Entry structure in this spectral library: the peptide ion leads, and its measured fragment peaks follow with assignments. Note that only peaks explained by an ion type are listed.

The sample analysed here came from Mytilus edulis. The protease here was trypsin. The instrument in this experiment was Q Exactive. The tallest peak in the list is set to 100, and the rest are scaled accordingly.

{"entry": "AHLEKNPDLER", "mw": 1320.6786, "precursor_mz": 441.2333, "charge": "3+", "masses": [110.071, 158.092, 175.118, 181.109, 185.091, 209.103, 213.087, 215.138, 226.117, 243.132, 251.149, 281.160, 304.162, 315.165, 322.187, 338.673, 372.190, 417.244, 417.553, 451.227, 485.272, 532.271, 629.323, 743.366, 871.453], "heights": [56, 4, 42, 24, 4, 74, 11, 8, 20, 4, 13, 4, 5, 32, 27, 12, 4, 59, 5, 12, 8, 46, 100, 27, 8], "assignment": ["imm H", "y1-NH3", "y1", "a2", "int. PD-CO", "b2", "int. PD", "int. LE-CO", "b4^2", "int. LE", "int. HL", "b5-H2O^2", "y2", "y5^2", "b3", "b6-NH3^2", "y6^2", "y3", "y10^3", "b4", "int. LEKN", "y4", "y5", "y6", "y7"]}
Certainty: near certain, 99%

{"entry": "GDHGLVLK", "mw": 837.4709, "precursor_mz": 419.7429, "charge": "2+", "masses": [72.081, 84.081, 86.097, 88.039, 110.071, 129.102, 130.086, 145.061, 147.112, 171.112, 195.088, 242.184, 260.196, 270.180, 282.119, 292.104, 308.171, 310.114, 333.717, 359.265, 367.136, 407.239, 410.741, 452.225, 462.206, 480.219, 529.370, 551.292, 561.275, 579.286, 666.426], "heights": [28, 100, 93, 2, 66, 93, 81, 3, 75, 3, 7, 3, 21, 17, 3, 18, 8, 19, 25, 5, 33, 20, 3, 17, 10, 48, 20, 14, 10, 39, 3], "assignment": ["imm V", "imm K-NH3", "imm L/I", "imm D", "imm H", "y1-H2O", "y1-NH3", "a2", "y1", "int. GL", "int. HG", "y2-H2O", "y2", "int. GLV", "a3", "b3-H2O", "int. HGL", "b3", "y6^2", "y3", "b4", "int. HGLV", "precursor-H2O^2", "a5", "b5-H2O", "b5", "y5", "a6", "b6-H2O", "b6", "y6"]}
Certainty: near certain, 99%

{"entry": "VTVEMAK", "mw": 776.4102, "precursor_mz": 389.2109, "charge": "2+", "masses": [72.081, 74.060, 84.081, 102.055, 104.053, 129.102, 130.086, 147.112, 173.128, 183.112, 200.139, 201.122, 218.149, 229.117, 233.094, 261.089, 330.164, 349.189, 360.157, 431.193, 460.222, 461.208, 478.231, 577.299, 660.342, 678.346], "heights": [100, 6, 7, 2, 2, 11, 5, 11, 26, 5, 3, 17, 15, 11, 2, 2, 10, 14, 4, 2, 7, 3, 12, 14, 3, 18], "assignment": ["imm V", "imm T", "imm K-NH3", "imm E", "imm M", "y1-H2O", "y1-NH3", "y1", "a2", "b2-H2O", "y2-H2O", "b2", "y2", "int. VE", "int. EM-CO", "int. EM", "int. TVE", "y3", "int. VEM", "int. VEMA", "y4-H2O", "y4-NH3", "y4", "y5", "y6-H2O", "y6"]}
Certainty: near certain, 99%

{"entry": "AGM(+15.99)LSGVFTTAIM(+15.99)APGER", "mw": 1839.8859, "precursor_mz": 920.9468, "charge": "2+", "masses": [175.118, 212.102, 276.100, 330.148, 348.156, 441.207, 458.237, 469.236, 476.213, 529.270, 533.238, 568.307, 612.312, 614.294, 632.304, 676.307, 725.394, 789.391, 860.428, 897.476, 961.466, 998.520, 1062.529, 1145.589, 1209.596, 1244.655, 1301.677, 1308.656, 1365.667, 1388.718, 1452.718], "heights": [17, 6, 45, 9, 8, 10, 45, 6, 5, 30, 8, 17, 7, 6, 9, 24, 6, 9, 19, 23, 30, 37, 45, 100, 96, 20, 59, 17, 37, 46, 30], "assignment": ["y1", "b3-CH4SO", "b3", "int. M(+15.99)LS-H2O", "int. M(+15.99)LS", "y4-NH3", "y4", "b6-CH4SO", "b5", "y5", "b6", "b7-CH4SO", "y6-CH4SO", "b7-H2O", "b7", "y6", "y7-CH4SO", "y7", "y8", "y9-CH4SO", "y9", "y10-CH4SO", "y10", "y11-CH4SO", "y11", "y12-CH4SO", "y13-CH4SO", "y12", "y13", "y14-CH4SO", "y14"]}
Certainty: near certain, 99%

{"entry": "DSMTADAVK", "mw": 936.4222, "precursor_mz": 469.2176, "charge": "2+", "masses": [72.081, 74.060, 84.081, 88.039, 104.053, 129.102, 130.086, 145.096, 147.112, 173.092, 175.071, 185.055, 187.070, 203.065, 205.100, 215.084, 233.093, 246.180, 258.107, 288.119, 316.095, 317.218, 357.175, 359.153, 402.701, 419.156, 432.245, 503.280, 586.314, 604.327, 735.367], "heights": [12, 7, 20, 19, 100, 21, 18, 5, 30, 6, 61, 6, 4, 23, 5, 2, 6, 18, 11, 18, 6, 18, 3, 26, 3, 2, 12, 27, 2, 65, 21], "assignment": ["imm V", "imm T", "imm K-NH3", "a1", "imm M", "y1-H2O", "y1-NH3", "int. TA-CO", "y1", "int. TA", "a2", "b2-H2O", "int. AD", "b2", "int. MT-CO", "int. MT-H2O", "int. MT", "y2", "int. ADA", "int. TAD", "b3-H2O", "y3", "int. ADAV", "int. TADA", "y8-H2O^2", "int. MTAD", "y4", "y5", "y6-H2O", "y6", "y7"]}
Certainty: near certain, 99%